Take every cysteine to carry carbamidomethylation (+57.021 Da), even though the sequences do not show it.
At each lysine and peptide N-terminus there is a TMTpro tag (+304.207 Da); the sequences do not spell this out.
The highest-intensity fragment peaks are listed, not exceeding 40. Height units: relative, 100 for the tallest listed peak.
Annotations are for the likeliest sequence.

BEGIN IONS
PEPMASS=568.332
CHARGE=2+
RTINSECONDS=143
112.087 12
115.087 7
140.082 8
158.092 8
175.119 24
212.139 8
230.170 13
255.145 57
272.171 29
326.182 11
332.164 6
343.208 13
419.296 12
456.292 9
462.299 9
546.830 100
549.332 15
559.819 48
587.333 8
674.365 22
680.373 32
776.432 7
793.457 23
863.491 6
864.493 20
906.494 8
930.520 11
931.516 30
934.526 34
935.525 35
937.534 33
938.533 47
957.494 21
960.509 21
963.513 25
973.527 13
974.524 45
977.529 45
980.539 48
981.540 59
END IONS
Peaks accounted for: 175.119 y1 +R; 272.171 y2 +P; 343.208 y3 +A; 456.292 y4 +L; 587.333 y5 +M; 674.365 y6 +S; 462.299 b1 +R[+0.9840]; 549.332 b2 +S; 680.373 b3 +M; 793.457 b4 +L; 864.493 b5 +A; 158.092 y1-NH3; 255.145 y2-NH3; 326.182 y3-NH3; 776.432 b4-NH3; 559.819 precursor-NH3++; 332.164 int(SML); 112.087 Imm-R-NH3
Peptide call: R[+0.9840]SMLAPR
Probability: 90%
Molecular formula: C42[13C]7H87N13[15N]2O13S
Monoisotopic mass: 1134.6504 Da
Explained intensity: 36%
Cleavages seen: 6 of 6
Protein match: Neurofilament medium polypeptide (NEFM, P07197)
Position in protein: 54-60
Order not fixed by the main ion series: none

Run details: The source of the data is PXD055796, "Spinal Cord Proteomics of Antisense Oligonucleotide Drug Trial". This sample is of Homo sapiens origin. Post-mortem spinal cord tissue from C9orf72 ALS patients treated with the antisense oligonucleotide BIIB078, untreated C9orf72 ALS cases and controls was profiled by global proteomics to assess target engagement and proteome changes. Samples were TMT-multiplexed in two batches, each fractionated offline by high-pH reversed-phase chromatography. Sample details: run type: fraction series; material: spinal cord tissue; extract: high-pH reversed-phase peptide fraction; fraction: 86. For digestion, trypsin was used. Spectra from Orbitrap Astral, fragmentation method HCD.